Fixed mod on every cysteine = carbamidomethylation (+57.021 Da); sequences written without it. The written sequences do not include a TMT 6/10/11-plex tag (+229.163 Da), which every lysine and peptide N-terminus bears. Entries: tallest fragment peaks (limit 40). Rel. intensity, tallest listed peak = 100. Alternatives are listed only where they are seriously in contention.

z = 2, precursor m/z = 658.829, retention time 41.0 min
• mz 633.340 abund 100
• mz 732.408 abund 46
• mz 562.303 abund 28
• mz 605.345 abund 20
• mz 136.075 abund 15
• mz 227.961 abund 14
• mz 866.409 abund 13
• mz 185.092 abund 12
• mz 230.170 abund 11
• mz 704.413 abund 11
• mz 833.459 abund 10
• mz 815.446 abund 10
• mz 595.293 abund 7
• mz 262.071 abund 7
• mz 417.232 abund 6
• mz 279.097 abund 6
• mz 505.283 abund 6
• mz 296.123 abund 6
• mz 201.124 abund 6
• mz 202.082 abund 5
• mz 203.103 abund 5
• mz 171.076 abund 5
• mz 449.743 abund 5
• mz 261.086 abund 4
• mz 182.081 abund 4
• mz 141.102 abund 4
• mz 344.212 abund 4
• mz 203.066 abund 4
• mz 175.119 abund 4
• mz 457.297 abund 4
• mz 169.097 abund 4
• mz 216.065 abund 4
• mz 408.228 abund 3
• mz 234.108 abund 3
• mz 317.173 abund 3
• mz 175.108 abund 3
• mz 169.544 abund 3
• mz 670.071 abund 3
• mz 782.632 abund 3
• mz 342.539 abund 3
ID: SSTGAVTTSNY, probability 0.99
Modified residues: only the fixed ones
Share of listed intensity explained: 73%
Cleavages seen: 7 of 10
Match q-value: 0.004
Observed mass: 1315.643 Da
Peptide ends: one end was not made by the enzyme
Peak assignments: 182.081 y1+, 296.123 y2+, 505.283 b3+, 562.303 b4+, 633.340 b5+, 732.408 b6+, 833.459 b7+, 279.097 y2-NH3+, 815.446 b7-H2O+, 605.345 a5+, 704.413 a6+, 175.108 int(TT-CO), 185.092 int(TT-H2O), 201.124 int(VT), 202.082 int(SN), 203.103 int(TT), 136.075 imm. Y, 230.170 tag ion

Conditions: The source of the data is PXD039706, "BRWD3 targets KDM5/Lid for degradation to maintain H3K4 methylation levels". Sample: Drosophila melanogaster. The sample: material: embryos; time: 18-24 h after egg laying; extract: anti-HA immunoprecipitation; mixed conditions: BRWD3-HA IP and Oregon-R control IP, 3 replicates each. enzyme=trypsin. The spectra come from Orbitrap Fusion, and fragmentation was by HCD.